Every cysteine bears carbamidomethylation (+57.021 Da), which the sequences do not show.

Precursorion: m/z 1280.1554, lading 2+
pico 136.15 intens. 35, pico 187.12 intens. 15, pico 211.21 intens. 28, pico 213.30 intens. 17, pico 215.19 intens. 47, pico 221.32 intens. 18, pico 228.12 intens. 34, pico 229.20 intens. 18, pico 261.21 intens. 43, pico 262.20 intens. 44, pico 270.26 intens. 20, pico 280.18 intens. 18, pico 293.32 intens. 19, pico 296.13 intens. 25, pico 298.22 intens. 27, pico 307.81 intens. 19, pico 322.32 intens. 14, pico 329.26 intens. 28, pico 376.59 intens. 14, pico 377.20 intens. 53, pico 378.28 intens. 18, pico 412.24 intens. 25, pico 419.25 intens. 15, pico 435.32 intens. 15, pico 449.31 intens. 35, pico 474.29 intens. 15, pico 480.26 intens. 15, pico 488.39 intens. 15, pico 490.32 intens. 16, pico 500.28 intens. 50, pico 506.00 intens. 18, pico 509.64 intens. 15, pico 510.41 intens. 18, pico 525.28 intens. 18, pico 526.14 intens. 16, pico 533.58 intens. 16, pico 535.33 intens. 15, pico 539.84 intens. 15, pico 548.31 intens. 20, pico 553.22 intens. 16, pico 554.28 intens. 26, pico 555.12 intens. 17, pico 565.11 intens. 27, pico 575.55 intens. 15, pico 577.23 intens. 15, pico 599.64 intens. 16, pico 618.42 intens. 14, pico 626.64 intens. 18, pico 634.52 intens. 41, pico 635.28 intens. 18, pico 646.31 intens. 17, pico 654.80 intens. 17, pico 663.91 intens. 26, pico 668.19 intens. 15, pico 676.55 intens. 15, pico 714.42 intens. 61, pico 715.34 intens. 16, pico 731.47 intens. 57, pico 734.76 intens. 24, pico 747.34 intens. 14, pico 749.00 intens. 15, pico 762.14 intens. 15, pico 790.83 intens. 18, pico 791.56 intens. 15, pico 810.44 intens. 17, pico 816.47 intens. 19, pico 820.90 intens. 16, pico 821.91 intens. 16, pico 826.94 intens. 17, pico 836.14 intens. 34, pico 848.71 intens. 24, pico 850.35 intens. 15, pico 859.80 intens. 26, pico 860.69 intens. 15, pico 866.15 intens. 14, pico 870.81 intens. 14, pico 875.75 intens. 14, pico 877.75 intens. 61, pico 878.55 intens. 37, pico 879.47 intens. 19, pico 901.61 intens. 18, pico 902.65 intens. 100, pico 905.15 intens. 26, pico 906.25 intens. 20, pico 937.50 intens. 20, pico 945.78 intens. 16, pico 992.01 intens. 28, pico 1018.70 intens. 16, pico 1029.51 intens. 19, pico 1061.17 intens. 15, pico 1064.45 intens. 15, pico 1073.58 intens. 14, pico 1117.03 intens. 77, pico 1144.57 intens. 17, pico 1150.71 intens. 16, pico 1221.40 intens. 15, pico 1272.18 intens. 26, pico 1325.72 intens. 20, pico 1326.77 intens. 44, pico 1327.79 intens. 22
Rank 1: NLTPSLNILSDNNASKDQPYINK
Confidence: probable, 90%
PTMs: none
Theoretical neutral mass: 2558.2976 Da
Precursor mass error: -0.5 ppm
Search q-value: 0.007
Source protein: Porin-like protein BU359 (BU359, P57440)
Location: 264-286
Measured neutral mass: 2558.296 Da
Residues whose order the peaks leave open: N1-L2, P4-K16, D17-Q18, P19-I21, N22-K23
Peak labels:
* 877.75 = y7
* 261.21 = y2
* 634.52 = y5
* 136.15 = Imm-Y
* 228.12 = b2
* 211.21 = b2-NH3
* 329.26 = b3
* 1150.71 = b11-H2O

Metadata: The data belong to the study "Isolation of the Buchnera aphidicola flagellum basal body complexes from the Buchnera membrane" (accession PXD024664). Sample: Buchnera aphidicola str. APS (Acyrthosiphon pisum). Sample details: strain: APS (symbiont of Acyrthosiphon pisum); material: Buchnera cells isolated from pea aphids; host: Acyrthosiphon pisum line LSR1, 4th instar. The protein sample was treated with trypsin for digestion. Measured on Orbitrap Fusion. Expect fragment mass errors of up to 0.5 m/z.